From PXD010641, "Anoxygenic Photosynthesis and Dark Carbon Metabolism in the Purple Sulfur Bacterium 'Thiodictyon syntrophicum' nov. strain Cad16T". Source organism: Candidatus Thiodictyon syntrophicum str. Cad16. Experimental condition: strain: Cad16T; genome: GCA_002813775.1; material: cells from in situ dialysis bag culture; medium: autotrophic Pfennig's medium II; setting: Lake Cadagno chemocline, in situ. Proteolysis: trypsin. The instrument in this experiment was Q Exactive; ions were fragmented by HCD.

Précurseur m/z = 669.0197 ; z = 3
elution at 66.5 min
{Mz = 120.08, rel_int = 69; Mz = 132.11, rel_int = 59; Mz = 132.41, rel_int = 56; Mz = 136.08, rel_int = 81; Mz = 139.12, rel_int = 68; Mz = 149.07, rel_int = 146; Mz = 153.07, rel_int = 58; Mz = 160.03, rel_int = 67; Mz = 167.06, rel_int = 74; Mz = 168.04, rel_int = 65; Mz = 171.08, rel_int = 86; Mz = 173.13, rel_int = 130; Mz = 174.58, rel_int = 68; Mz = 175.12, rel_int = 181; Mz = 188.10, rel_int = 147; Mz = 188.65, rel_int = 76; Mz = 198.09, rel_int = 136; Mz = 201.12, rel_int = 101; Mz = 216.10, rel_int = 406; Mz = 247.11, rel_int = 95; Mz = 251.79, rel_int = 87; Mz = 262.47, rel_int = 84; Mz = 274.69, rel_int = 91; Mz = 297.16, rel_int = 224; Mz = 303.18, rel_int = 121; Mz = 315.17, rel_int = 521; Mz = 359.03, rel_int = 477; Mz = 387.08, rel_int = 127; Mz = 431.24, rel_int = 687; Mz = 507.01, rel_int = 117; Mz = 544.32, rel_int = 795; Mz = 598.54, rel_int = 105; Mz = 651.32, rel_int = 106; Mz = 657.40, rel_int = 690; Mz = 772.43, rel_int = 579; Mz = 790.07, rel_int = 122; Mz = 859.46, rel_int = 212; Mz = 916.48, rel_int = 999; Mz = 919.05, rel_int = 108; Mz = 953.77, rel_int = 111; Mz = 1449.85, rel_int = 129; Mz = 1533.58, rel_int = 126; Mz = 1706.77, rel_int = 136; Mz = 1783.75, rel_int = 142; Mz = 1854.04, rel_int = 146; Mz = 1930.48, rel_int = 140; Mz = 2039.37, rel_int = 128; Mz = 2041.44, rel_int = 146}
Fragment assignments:
y1: 175.12
y2: 303.18
y3: 431.24
y4: 544.32
y5: 657.40
y6: 772.43
y7: 859.46
y8: 916.48
b2: 216.10
b3: 315.17
b2-H2O: 198.09
b3-H2O: 297.16
a2: 188.10
int(TV-CO): 173.13
int(TV): 201.12
int(VM(ox)): 247.11
Proposed sequence: NTVIVM(ox)TSNLGSDIIQQR 0.99
Backbone bonds with an ion: 10 of 17
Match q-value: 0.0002